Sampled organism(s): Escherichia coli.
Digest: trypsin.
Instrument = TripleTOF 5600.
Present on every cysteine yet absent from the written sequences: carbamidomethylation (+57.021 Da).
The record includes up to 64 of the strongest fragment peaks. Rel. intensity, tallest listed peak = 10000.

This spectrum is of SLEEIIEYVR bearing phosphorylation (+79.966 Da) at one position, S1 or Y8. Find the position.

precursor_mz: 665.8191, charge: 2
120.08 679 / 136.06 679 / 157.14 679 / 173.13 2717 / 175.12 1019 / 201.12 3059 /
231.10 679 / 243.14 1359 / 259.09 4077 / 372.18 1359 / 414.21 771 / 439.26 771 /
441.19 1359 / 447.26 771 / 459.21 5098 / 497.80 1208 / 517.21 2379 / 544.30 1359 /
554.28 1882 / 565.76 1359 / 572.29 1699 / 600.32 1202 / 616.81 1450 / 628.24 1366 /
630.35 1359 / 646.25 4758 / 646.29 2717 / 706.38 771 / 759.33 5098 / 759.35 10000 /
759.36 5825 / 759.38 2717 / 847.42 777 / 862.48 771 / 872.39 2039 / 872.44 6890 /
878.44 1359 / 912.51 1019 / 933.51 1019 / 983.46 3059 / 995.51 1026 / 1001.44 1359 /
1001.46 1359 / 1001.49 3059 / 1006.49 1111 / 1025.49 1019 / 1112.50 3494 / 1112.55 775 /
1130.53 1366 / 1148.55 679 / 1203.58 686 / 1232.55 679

The modification sits at Y8, so the peptide is SLEEIIEY[Phospho]VR. A modification at Y8 accounts for b4 at 459.21, y5 at 759.35 and y6 at 872.44, whereas one at S1 does not.

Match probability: 99%
Annotation:
175.12  y1
517.21  y3
646.25  y4
759.35  y5
872.44  y6
1001.46  y7
1130.53  y8
565.76  y8 2+
201.12  b2
459.21  b4
572.29  b5
628.24  y4-H2O
983.46  y7-H2O
1112.50  y8-H2O
441.19  b4-H2O
554.28  b5-H2O
173.13  a2
544.30  a5
231.10  int(EE-CO)
259.09  int(EE)